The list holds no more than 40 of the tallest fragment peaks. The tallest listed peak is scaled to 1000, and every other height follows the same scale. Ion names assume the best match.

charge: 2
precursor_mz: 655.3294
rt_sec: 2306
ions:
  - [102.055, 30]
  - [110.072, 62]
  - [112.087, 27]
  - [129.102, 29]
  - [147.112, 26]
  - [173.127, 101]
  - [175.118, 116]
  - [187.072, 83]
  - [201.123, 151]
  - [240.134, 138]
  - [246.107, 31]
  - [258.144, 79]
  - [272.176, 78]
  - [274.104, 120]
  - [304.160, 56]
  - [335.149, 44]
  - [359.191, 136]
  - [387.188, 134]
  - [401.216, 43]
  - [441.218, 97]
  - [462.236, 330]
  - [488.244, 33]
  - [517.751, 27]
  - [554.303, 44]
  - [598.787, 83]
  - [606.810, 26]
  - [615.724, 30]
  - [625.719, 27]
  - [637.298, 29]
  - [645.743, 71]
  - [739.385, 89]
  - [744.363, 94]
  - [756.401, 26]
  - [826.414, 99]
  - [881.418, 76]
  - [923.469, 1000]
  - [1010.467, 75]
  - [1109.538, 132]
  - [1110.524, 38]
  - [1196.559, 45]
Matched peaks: 102.055 = imm(E), 110.072 = imm(H), 112.087 = imm(R-NH3), 173.127 = a2, 175.118 = y1, 187.072 = GE internal, 201.123 = b2, 240.134 = b3-H2O, 258.144 = b3, 274.104 = SGE internal, 304.160 = y2, 359.191 = a4, 387.188 = b4, 441.218 = y3, 462.236 = y8++, 517.751 = y9-H2O++, 554.303 = y4, 598.787 = y11++, 739.385 = y6, 826.414 = y7, 923.469 = y8, 1109.538 = y10, 1196.559 = y11
Potential peptides:
#1 LSGEPSGQLHER: 0.99
Modified residues: none; Chemical formula: C54H88N18O20; Calculated monoisotopic mass: 1308.6422 Da; Precursor error: +1.5 ppm; Intensity explained: 80%; Measured neutral mass: 1308.644 Da; Residues whose order the peaks leave open: G7-Q8

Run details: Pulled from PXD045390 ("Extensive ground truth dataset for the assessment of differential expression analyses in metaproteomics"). Digestion enzyme: trypsin. Instrument = Orbitrap Exploris 480; fragmentation = HCD.